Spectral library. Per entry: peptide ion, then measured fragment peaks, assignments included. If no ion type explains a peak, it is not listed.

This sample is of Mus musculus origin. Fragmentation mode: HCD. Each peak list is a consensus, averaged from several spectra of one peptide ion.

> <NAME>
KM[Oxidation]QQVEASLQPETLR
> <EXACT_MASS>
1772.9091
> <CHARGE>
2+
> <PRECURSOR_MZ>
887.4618
 Peak m/z        RA annotation
-----------------------------
 855.4629       100 p-CH4SO²⁺
 615.3468        50        y5
1143.6006        45       y10
1014.5591        27        y9
1242.6688        24       y11
 943.5204        23        y8
1498.7866        17       y13
 743.4086        15        y6
1370.7312        12       y12
 175.1189        12        y1
 212.1393        11  b2-CH4SO
 389.2509         8        y3
 276.1375         8        b2
 878.9562         8   p-NH3²⁺
1095.5789         7 b10-CH4SO
1159.5785         6       b10
 567.3246         6  b5-CH4SO
1481.7686         5   y13-NH3
 631.3253         5        b5
1582.8293         5 y14-CH4SO iso1
 598.3239         5    y5-NH3
1581.8188         5 y14-CH4SO
 276.1010         4 int. M[Oxidation]Q
 288.2033         4        y2
 340.1977         4  b3-CH4SO
 726.3754         4    y6-NH3
 696.3706         4  b6-CH4SO
 831.4019         3        b7
 515.2283         3    b4-NH3
 760.3639         3        b6
1353.7102         3   y12-NH3
1031.5117         3        b9
 603.3345         3        a5
 503.2255         3 int. M[Oxidation]QQV
Reliability: 0.99

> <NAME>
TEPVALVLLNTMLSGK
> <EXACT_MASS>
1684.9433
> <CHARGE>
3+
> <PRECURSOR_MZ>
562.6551
 Peak m/z        RA annotation
-----------------------------
 750.3793       100        y7
 203.1022        74        a2
 268.1649        66  int. PVA
 291.1656        59        y3
 863.4630        58        y8
 381.2487        53 int. PVAL
 480.3166        50 int. PVALV
 404.2495        43        y4
 611.3384        42        b6
 231.0968        41        b2
 710.4060        40        b7
 636.3366        38        y6
 733.3551        36    y7-NH3
 169.1332        36 int. PV-CO
 197.1280        35   int. PV
 976.5466        32        y9
 535.2886        32        y5
 593.4083        24 int. PVALVL
 692.3996        22    b7-H2O
 498.2550        19        b5
 846.4392        16    y8-NH3
 732.3710        16    y7-H2O
 199.1801        16 int. LL-CO
 480.2452        15    b5-H2O
 204.1337        14        y2
 129.1020        13    y1-H2O
 284.1947        13  int. VAL
 185.1278        13   int. AL
 216.0973        12   int. NT
 213.1595        11   int. LV
 147.1124        11        y1
 959.5255        11    y9-NH3
1075.6096        11       y10
 347.1382        10  int. NTM
 228.1338        10   int. LN
 227.1751         9   int. LL
 845.4559         9    y8-H2O
 460.2218         8 int. LNTM
 618.3260         8    y6-H2O
 329.1818         8  int. LNT
1259.7408         7       y12
 823.4880         7        b8
 185.1639         7 int. LV-CO
 805.4788         7    b8-H2O
 130.0861         7    y1-NH3
 201.1228         7   int. LS
 171.1124         6   int. VA
Reliability: 0.99

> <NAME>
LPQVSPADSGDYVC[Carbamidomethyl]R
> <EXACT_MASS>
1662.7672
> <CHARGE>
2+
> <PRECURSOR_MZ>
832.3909
 Peak m/z        RA annotation
-----------------------------
1139.4744       100       y10
 775.8462        78     y14²⁺
1226.5028        65       y11
 525.3010        59        b5
 438.2686        48        b4
 823.8766        30   p-NH3²⁺
 339.2008        26        b3
 856.3523        24        y7
 325.1853        24  int. PQV
 101.0702        24 immonium Q
 823.3872        21   p-H2O²⁺
1325.5840        19       y12
 226.1174        18   int. PQ
 507.2907        17    b5-H2O
 808.4159        15        b8
 597.2762        15        y4
 718.3129        14 y13-H2O²⁺
 410.2755        14        a4
 727.3152        13     y13²⁺
 211.1432        13        b2
 200.1393        12 int. QV-CO
 183.1481        11        a2
 228.1337        11   int. QV
 412.2141        10 int. PQVS
 497.3047         9        a5
 570.2432         8     y10²⁺
 335.1467         7        y2
 971.3785         7        y8
1067.4775         7       b11
 175.1183         7        y1
 613.7526         7     y11²⁺
1453.6184         6       y13
1042.4113         5        y9
Reliability: 0.99